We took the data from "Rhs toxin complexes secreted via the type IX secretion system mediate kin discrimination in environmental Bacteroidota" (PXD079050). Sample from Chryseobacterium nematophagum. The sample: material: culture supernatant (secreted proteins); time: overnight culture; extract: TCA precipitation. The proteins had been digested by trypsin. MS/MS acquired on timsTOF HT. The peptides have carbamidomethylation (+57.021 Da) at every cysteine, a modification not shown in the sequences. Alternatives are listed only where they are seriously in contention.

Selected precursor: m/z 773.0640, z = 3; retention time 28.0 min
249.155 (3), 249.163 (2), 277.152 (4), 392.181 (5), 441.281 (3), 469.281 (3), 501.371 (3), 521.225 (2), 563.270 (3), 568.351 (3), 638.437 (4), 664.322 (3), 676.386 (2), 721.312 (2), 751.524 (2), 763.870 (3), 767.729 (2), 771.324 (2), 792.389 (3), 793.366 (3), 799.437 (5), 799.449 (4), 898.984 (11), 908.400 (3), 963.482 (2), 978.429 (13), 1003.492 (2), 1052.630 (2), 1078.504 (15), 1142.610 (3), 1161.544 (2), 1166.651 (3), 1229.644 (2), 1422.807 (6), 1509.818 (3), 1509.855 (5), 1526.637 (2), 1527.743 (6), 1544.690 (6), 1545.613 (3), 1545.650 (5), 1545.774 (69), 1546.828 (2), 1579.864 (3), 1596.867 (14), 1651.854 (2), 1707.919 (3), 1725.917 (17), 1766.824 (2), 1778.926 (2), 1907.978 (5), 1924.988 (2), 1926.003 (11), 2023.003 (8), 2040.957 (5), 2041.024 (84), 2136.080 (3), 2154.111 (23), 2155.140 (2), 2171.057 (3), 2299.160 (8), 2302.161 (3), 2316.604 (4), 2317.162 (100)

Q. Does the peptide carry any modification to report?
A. Yes. Present: deamidation on Q4.

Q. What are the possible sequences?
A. YLDQ[+0.9840]AESSAGKDNGEIHLLKK 0.98

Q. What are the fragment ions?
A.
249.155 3 ?
249.163 2 a2
277.152 4 b2
392.181 5 b3
441.281 3 ?
469.281 3 ?
501.371 3 y4
521.225 2 b4
563.270 3 ?
568.351 3 ?
638.437 4 y5
664.322 3 ?
676.386 2 y12^2+
721.312 2 b6
751.524 2 y6
763.870 3 ?
767.729 2 ?
771.324 2 ?
792.389 3 ?
793.366 3 ?
799.437 5 ?
799.449 4 ?
898.984 11 y17^2+
908.400 3 ?
963.482 2 y18^2+
978.429 13 ?
1003.492 2 ?
1052.630 2 ?
1078.504 15 ?
1142.610 3 ?
1161.544 2 ?
1166.651 3 y10
1229.644 2 ?
1422.807 6 y13
1509.818 3 ?
1509.855 5 y14
1526.637 2 ?
1527.743 6 ?
1544.690 6 ?
1545.613 3 ?
1545.650 5 ?
1545.774 69 ?
1546.828 2 ?
1579.864 3 y15-17
1596.867 14 y15
1651.854 2 ?
1707.919 3 y16-18
1725.917 17 y16
1766.824 2 ?
1778.926 2 y17-18
1907.978 5 y18-18
1924.988 2 ?
1926.003 11 y18
2023.003 8 y19-18
2040.957 5 ?
2041.024 84 y19
2136.080 3 y20-18
2154.111 23 y20
2155.140 2 ?
2171.057 3 b20
2299.160 8 ?
2302.161 3 ?
2316.604 4 ?
2317.162 100 p

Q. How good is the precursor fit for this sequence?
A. Error in ppm: +4.5 (calculated m/z 773.0605).